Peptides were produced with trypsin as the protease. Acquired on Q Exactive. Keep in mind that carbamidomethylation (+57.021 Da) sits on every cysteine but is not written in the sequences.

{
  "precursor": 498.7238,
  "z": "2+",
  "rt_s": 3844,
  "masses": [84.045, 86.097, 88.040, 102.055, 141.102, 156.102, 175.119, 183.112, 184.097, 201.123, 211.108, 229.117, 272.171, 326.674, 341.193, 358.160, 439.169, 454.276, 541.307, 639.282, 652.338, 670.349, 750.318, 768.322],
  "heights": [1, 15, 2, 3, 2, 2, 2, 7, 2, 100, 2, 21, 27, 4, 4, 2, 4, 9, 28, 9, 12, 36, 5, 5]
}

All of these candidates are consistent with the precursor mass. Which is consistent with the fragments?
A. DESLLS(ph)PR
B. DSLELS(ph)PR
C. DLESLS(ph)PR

Answer: C
Per candidate, the matched b and y ions number 3 for A, 3 for B and 7 for C.

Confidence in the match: 99%
Matched peaks: 84.045 = E-H2O immonium; 86.097 = L/I immonium; 88.040 = a1; 102.055 = E immonium; 175.119 = y1; 201.123 = a2; 211.108 = b2-H2O; 229.117 = b2; 272.171 = y2; 341.193 = y3-H3PO4; 358.160 = b3; 439.169 = y3; 454.276 = y4-H3PO4; 541.307 = y5-H3PO4; 639.282 = y5; 670.349 = y6-H3PO4; 750.318 = y6-H2O; 768.322 = y6